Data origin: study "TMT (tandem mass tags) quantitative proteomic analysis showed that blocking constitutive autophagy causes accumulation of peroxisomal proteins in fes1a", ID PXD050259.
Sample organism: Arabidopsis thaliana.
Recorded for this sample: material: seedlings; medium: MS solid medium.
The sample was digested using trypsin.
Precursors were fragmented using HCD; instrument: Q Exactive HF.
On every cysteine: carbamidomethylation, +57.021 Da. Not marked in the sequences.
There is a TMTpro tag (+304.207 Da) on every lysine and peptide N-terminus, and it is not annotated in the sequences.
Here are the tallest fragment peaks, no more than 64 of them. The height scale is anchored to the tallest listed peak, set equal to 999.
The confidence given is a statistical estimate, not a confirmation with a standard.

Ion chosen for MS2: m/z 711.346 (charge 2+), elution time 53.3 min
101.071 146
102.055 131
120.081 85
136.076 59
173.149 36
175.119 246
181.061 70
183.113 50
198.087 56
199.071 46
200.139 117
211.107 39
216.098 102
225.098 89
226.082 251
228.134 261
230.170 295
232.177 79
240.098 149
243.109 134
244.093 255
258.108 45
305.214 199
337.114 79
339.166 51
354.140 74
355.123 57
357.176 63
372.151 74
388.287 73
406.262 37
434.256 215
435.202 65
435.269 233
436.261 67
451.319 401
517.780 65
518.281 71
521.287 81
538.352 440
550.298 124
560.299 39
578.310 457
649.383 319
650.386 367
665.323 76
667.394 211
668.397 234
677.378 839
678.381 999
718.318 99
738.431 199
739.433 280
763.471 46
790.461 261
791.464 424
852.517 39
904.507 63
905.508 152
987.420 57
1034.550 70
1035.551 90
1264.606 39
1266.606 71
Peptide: SYSDDDFIR (confidence 90%)
PTMs: only the fixed ones
Molecular formula: C56[13C]7H93N13[15N]2O22
Intensity explained: 10%
Cleavages seen: 4 of 8
Neutral mass: 1420.677 Da
Order not fixed by the main ion series: S1-D4, F7-I8
Fragment assignments: y1+ at 175.12 | y3+ at 435.27 | y4+ at 550.30 | y5+ at 665.32 | b6+ at 987.42 | imm. F at 120.08 | imm. Y at 136.08 | intact tag at 305.21